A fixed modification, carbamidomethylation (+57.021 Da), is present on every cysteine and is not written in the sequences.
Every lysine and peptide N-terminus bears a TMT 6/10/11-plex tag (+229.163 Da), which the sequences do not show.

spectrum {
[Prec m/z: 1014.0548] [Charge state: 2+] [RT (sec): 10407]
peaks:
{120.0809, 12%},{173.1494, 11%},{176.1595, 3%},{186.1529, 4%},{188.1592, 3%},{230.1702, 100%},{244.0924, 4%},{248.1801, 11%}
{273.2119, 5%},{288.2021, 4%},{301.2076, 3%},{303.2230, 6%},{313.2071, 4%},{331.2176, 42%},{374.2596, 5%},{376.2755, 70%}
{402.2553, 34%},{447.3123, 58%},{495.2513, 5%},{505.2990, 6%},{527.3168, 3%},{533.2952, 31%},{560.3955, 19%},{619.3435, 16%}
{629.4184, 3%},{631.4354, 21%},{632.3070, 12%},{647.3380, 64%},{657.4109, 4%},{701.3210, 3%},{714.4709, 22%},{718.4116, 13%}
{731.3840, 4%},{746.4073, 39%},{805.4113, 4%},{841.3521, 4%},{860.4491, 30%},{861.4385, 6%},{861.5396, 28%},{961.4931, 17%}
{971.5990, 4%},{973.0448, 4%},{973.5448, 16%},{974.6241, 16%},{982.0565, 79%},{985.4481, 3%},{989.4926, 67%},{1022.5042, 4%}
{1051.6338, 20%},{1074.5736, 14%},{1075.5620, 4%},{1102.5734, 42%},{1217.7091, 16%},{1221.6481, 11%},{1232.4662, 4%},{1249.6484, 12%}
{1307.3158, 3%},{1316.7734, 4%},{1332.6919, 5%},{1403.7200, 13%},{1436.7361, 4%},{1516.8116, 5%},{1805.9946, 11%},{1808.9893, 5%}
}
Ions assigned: 120.08 is immonium F; 230.17 is cleaved tag; 244.09 is int NE; 303.22 is a1; 331.22 is b1; 374.26 is a2; 376.28 is y1; 402.26 is b2; 447.31 is y2; 505.30 is a3; 533.30 is b3; 560.40 is y3; 619.34 is a4; 631.44 is y4; 647.34 is b4; 714.47 is y5-CH4SO; 718.41 is a5; 746.41 is b5; 860.45 is b6; 861.54 is y6-CH4SO; 961.49 is a7; 974.62 is y7-CH4SO; 982.06 is prec-CH4SO(2+); 989.49 is b7; 1074.57 is a8; 1102.57 is b8; 1217.71 is y9-CH4SO; 1221.65 is a9; 1249.65 is b9; 1316.77 is y10-CH4SO; 1403.72 is b11-CH4SO; 1516.81 is b12-CH4SO
Likeliest peptide: TAMNVNEIFM[+15.9949]AIAK
Est. probability: 0.99
Elemental formula: C84[13C]8H153N19[15N]2O25S2
Calculated monoisotopic mass: 2026.0997 Da
Error: -2.3 ppm
Backbone bonds with an ion: 13 of 13
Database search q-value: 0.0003
Measured neutral mass: 2026.095 Da

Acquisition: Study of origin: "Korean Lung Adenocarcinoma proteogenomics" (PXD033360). Sample organism: Homo sapiens. Enzyme: trypsin. The mass spectrometer used was Q Exactive, with HCD as the fragmentation method.